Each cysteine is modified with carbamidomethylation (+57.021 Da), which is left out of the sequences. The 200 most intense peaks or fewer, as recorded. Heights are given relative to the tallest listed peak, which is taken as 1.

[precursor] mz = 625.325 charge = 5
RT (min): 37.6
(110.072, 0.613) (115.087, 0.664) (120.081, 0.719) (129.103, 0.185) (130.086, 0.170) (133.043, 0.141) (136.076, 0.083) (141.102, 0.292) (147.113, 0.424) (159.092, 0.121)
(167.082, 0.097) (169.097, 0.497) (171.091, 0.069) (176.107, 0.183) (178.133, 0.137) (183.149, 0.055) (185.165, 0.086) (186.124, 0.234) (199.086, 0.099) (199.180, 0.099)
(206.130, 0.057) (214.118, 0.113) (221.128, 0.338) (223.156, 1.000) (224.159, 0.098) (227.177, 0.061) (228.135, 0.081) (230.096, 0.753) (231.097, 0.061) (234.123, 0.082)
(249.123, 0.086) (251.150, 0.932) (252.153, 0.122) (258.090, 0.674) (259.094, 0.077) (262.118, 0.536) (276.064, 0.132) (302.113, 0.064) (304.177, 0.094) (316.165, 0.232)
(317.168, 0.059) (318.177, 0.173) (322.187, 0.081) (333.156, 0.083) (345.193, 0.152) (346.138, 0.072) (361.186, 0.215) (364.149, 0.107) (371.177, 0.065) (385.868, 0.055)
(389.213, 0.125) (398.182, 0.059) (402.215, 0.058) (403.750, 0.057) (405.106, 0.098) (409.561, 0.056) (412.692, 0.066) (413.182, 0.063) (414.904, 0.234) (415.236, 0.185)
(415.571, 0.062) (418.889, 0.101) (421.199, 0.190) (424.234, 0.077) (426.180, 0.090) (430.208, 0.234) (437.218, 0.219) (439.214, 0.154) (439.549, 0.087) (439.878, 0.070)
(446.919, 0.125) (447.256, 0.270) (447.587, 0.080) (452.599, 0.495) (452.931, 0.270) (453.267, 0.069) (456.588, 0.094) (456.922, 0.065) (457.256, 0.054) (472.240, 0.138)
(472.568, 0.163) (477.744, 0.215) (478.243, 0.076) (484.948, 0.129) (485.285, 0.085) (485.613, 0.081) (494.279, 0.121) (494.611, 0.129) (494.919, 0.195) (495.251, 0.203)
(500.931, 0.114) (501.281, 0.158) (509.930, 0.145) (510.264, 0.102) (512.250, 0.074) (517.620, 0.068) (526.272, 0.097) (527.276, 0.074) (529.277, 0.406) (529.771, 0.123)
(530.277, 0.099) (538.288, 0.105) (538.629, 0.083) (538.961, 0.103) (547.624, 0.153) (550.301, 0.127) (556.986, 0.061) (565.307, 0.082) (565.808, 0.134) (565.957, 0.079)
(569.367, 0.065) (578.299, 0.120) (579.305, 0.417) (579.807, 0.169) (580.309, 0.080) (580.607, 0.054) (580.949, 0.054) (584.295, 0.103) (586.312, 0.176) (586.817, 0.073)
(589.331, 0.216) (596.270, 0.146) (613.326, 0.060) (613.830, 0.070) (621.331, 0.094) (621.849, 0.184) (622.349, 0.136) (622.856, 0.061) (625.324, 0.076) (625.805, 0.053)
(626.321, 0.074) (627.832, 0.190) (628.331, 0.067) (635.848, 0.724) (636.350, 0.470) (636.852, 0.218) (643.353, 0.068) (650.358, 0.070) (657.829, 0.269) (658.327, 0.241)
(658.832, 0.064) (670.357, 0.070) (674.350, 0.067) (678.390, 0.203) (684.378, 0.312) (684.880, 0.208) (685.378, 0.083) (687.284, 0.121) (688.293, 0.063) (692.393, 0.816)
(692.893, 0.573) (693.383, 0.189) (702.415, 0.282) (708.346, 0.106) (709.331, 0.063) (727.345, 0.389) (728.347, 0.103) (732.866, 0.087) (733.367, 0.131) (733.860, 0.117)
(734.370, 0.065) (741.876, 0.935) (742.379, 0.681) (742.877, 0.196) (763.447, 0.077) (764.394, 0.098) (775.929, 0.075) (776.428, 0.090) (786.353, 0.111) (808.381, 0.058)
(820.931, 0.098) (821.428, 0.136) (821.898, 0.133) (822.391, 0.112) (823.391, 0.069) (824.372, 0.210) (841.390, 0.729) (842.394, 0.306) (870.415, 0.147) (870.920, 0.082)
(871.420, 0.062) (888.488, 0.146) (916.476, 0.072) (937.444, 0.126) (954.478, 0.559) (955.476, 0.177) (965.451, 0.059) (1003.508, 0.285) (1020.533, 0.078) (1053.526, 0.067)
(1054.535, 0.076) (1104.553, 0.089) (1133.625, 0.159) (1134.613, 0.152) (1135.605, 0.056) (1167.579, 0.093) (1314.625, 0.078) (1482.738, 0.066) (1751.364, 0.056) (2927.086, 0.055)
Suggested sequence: HIADLAGHKDVILPCPAFNVINGGSHAGNK
Confidence: 0.99
Matched intensity: 62%
Backbone bonds with an ion: 20 of 29
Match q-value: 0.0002
Residues whose order the peaks leave open: H1-I2, G7-D10, P16-A17, N19-V20, G23-S25, G28-N29
Marked peaks: 110.072 imm H, 120.081 imm F, 129.103 y1-H2O, 130.086 y1-NH3, 133.043 imm C(cam), 141.102 internal-PA-CO, 147.113 y1, 169.097 internal-PA, 186.124 internal-NV-CO, 199.180 internal-IL-CO, 214.118 internal-NV, 223.156 a2, 224.159 a2 13C, 227.177 internal-IL, 228.135 internal-IN, 230.096 internal-PC-CO, 231.097 internal-PC-CO 13C, 234.123 internal-FN-CO, 251.150 b2, 252.153 b2 13C, 258.090 internal-PC, 259.094 internal-PC 13C, 262.118 internal-FN, 304.177 b3-H2O, 316.165 internal-PAF, 317.168 internal-PAF 13C, 318.177 y3, 322.187 b3, 333.156 internal-AFN, 361.186 internal-FNV, 371.177 internal-LPC, 389.213 y4, 421.199 y9++, 424.234 b12+++, 426.180 internal-PCPA, 430.208 internal-PAFN, 437.218 b4, 477.744 y10++, 478.243 y10++ 13C, 494.279 b14+++, 494.611 b14+++ 13C, 494.919 y15+++, 495.251 y15+++ 13C, 526.272 y5, 529.277 internal-PAFNV, 529.771 b10++, 530.277 b10++ 13C, 547.624 b15+++, 550.301 b5, 579.305 b11++, 579.807 b11++ 13C, 580.309 b11++ 13C2, 584.295 y12++, 621.331 b6, 625.324 parent^5, 635.848 b12++, 636.350 b12++ 13C, 636.852 b12++ 13C2, 657.829 y13++, 658.327 y13++ 13C, 658.832 y13++ 13C2, 692.393 b13++, 692.893 b13++ 13C, 709.331 y8-H2O, 727.345 y8, 728.347 y8 13C, 732.866 y15-H2O++, 733.367 y15-NH3++, 741.876 y15++, 742.379 y15++ 13C, 742.877 y15++ 13C2, 820.931 b15++, 821.428 b15++ 13C, 821.898 y16++, 824.372 y9-NH3, 841.390 y9, 842.394 y9 13C, 870.415 y17++, 870.920 y17++ 13C, 871.420 y17++ 13C2, 937.444 y10-NH3, 954.478 y10, 955.476 y10 13C, 1167.579 y12, 1482.738 y15
Probable co-eluting peptide: FTDWINSQIK [z=2] - 249.123 b2, 364.149 b3, 589.331 y5, 702.415 y6, 888.488 y7

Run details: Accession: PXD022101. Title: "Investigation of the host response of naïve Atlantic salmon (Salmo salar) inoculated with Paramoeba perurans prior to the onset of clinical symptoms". organism=Salmo salar. Sample conditions: material: blood serum. The proteins underwent trypsin digestion. Mass spectrometer: Q Exactive. Fragmentation method: HCD.